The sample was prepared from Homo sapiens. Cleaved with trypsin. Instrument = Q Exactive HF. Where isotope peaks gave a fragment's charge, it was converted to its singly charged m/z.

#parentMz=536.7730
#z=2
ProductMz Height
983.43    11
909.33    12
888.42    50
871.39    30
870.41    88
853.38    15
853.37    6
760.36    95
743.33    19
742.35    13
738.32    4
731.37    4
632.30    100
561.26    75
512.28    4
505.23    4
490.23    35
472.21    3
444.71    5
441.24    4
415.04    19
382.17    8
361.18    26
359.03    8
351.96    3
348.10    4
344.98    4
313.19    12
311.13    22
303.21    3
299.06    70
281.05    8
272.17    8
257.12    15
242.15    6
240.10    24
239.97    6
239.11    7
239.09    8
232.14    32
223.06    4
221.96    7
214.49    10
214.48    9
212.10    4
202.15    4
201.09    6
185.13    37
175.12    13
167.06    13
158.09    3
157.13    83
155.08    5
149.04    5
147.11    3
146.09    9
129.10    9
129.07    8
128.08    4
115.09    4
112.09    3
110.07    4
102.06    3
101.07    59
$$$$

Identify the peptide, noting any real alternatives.
- ALQQAAEEGR (prob. 99%)

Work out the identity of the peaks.
175.12 = y1, 232.14 = y2, 361.18 = y3, 490.23 = y4, 561.26 = y5, 632.30 = y6, 760.36 = y7, 888.42 = y8, 444.71 = y8^2+, 185.13 = b2, 313.19 = b3, 441.24 = b4, 512.28 = b5, 158.09 = y1-NH3, 472.21 = y4-H2O, 742.35 = y7-H2O, 743.33 = y7-NH3, 870.41 = y8-H2O, 871.39 = y8-NH3, 157.13 = a2, 201.09 = int AE, 242.15 = int LQ, 257.12 = int QQ, 101.07 = imm. Q, 102.06 = imm. E, 112.09 = imm. R-NH3

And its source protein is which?
Necdin (NDN, Q99608), residues 69 to 78.